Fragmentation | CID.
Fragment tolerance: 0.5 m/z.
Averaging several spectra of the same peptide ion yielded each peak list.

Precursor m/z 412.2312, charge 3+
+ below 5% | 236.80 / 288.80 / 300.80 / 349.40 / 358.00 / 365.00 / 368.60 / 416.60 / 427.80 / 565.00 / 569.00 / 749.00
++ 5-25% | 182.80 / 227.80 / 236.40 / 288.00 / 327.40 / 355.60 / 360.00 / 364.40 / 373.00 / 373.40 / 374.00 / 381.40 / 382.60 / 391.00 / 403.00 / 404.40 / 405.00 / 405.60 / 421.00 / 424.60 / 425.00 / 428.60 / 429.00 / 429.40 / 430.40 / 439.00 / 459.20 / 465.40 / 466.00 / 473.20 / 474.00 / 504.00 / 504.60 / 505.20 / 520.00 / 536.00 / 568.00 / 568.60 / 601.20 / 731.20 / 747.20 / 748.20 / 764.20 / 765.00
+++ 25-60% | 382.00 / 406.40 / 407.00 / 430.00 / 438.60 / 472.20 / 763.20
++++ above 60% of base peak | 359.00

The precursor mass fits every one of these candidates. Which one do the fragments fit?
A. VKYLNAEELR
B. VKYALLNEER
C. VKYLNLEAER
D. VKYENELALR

D; VKYENELALR.

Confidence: 99%
Peaks accounted for:
| m/z | ion |
|---|---|
| 288.00 | y2 |
| 359.00 | y3 |
| 360.00 | y3 13C |
| 382.00 | b6²⁺ |
| 391.00 | b3 |
| 406.40 | prec-H2O³⁺ |
| 438.60 | b7²⁺ |
| 472.20 | y4 |
| 473.20 | y4 13C |
| 504.00 | y8²⁺ |
| 520.00 | b4 |
| 568.00 | y9²⁺ |
| 601.20 | y5 |
| 763.20 | b6 |
| 764.20 | b6 13C |